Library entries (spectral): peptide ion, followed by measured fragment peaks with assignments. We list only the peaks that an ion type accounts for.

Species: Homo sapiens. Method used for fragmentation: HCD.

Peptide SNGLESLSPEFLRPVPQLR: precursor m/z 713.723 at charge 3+
• [171.1124,27] (internal GL)
• [175.1180,128] (y1)
• [185.0551,41] (b2-NH3)
• [199.1066,44] (internal PE-CO)
• [201.1225,26] (internal SL)
• [202.0814,236] (b2)
• [227.1012,52] (internal PE)
• [241.0923,72] (b3-H2O)
• [242.0752,40] (b3-NH3)
• [259.1027,369] (b3)
• [344.1913,68] (a4)
• [354.1741,44] (b4-H2O)
• [355.1604,25] (b4-NH3)
• [372.1864,63] (b4)
• [496.2884,59] (y4-NH3)
• [513.3108,65] (y4)
• [563.3462,106] (y9^2)
• [676.3941,343] (y11^2)
• [709.4340,130] (y6)
• [719.9090,597] (y12^2)
• [776.4512,308] (y13^2)
• [810.9617,44] (y14-H2O^2)
• [819.9667,1000] (y14^2)
• [848.5012,52] (y7-NH3)
• [875.4799,157] (y15-H2O^2)
• [884.4881,910] (y15^2)
• [941.0342,138] (y16^2)
• [969.5403,349] (y17^2)
• [1108.6605,55] (y9-NH3)
• [1334.7574,40] (y11-NH3)
ID confidence: secure

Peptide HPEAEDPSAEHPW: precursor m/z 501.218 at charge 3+
• [110.0721,406] (imm(H))
• [157.0979,54] (internal PS-CO)
• [159.0922,81] (imm(W))
• [185.0927,58] (internal PS)
• [199.1085,60] (internal PE-CO)
• [205.0978,92] (y1)
• [227.1031,125] (internal PE)
• [235.1198,649] (b2)
• [249.0992,82] (internal EH-H2O)
• [267.1099,112] (internal EH)
• [298.1411,90] (internal PEA)
• [302.1513,1000] (y2)
• [320.1365,75] (internal AEH-H2O)
• [338.1471,174] (internal AEH)
• [346.1523,602] (b3-H2O)
• [412.1914,76] (y7^2)
• [417.1937,87] (b4-H2O)
• [421.2000,85] (y3-H2O)
• [425.1792,158] (internal SAEH)
• [427.1860,57] (internal PEAE)
• [435.2021,133] (b4)
• [522.2332,173] (internal PSAEH)
• [542.2123,185] (internal PEAED)
• [546.2330,186] (b5-H2O)
• [564.2448,170] (b5)
• [568.2544,66] (y4)
• [639.2904,192] (y5)
• [661.2601,604] (b6-H2O)
• [679.2710,415] (b6)
• [726.3233,221] (y6)
• [805.3633,80] (y7-H2O)
ID confidence: secure

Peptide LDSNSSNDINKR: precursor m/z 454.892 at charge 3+
• [157.0611,150] (internal SS-H2O)
• [175.0721,105] (internal SS)
• [175.1198,477] (y1)
• [201.1238,493] (a2)
• [202.0826,473] (internal SN)
• [229.1183,470] (b2)
• [303.2151,103] (y2)
• [400.2299,92] (y3-NH3)
• [404.1422,113] (internal DSNS)
• [417.2583,316] (y3)
• [423.7256,88] (y7^2)
• [467.2433,577] (y8^2)
• [515.7511,174] (y9-NH3^2)
• [524.2647,303] (y9^2)
• [530.3407,344] (y4)
• [558.7740,120] (y10-H2O^2)
• [559.2672,149] (y10-NH3^2)
• [567.7793,1000] (y10^2)
• [616.2875,142] (y11-H2O^2)
• [616.7832,389] (y11-NH3^2)
• [625.2958,779] (y11^2)
• [645.3705,320] (y5)
• [742.3891,159] (y6-NH3)
• [759.4141,499] (y6)
• [846.4466,667] (y7)
• [933.4752,770] (y8)
ID confidence: secure